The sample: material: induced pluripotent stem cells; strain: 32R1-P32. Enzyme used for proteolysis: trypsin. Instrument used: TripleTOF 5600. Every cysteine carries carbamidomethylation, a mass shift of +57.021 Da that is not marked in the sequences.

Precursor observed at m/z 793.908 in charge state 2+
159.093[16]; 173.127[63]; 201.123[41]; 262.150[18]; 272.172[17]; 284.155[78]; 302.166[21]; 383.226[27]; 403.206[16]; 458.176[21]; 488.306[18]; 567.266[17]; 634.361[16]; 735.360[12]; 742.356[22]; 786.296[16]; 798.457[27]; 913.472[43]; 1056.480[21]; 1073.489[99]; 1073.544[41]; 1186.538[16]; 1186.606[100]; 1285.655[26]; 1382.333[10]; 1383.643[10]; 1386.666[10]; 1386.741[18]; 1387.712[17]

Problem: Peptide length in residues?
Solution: Length: 13 residues.

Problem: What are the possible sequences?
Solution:
#1 SITVICDFYSLIR	secure

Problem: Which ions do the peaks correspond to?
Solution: [(173.127, "a2"), (201.123, "b2"), (284.155, "b3-18"), (302.166, "b3"), (383.226, "b4-18"), (634.361, "y5-17"), (798.457, "y6"), (913.472, "y7"), (1056.480, "y8-17"), (1073.489, "y8"), (1186.538, "b10"), (1186.606, "y9"), (1285.655, "y10")]

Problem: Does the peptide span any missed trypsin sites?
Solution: No missed sites.

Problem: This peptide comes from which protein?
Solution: Inactive hydroxysteroid dehydrogenase-like protein 1 (HSDL1, Q3SXM5), residues 37 to 49.

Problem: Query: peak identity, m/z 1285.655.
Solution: The ion y10 gives the peak at m/z 1285.655; it corresponds to the last 10 residues (VICDFYSLIR), charge 1+.